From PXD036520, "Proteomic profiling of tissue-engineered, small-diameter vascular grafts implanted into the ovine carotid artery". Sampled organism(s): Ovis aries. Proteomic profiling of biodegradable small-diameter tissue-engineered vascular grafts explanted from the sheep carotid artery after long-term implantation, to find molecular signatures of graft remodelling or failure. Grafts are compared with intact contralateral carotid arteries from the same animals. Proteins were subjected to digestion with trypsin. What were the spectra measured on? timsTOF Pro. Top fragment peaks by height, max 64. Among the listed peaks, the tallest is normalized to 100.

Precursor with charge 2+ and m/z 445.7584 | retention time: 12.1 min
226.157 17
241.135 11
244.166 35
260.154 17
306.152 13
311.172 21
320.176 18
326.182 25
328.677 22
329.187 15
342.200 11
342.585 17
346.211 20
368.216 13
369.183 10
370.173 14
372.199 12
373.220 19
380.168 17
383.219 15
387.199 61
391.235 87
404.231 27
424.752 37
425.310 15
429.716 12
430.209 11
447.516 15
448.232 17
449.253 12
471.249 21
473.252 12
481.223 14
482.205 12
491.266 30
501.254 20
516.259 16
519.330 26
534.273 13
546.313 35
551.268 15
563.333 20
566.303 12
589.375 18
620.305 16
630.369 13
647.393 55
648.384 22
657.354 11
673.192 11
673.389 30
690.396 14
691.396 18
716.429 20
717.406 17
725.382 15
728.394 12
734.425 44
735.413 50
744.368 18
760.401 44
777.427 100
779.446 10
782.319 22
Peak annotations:
226.157  y2-H2O
244.166  y2
391.235  y3
519.330  y4
647.393  y5
734.425  y6
Sequences that fit:
* [Carbamyl]-LSQKFPK (likely)
* LSQK[Carbamyl]FPK (long shot)
The fragments leave the site open.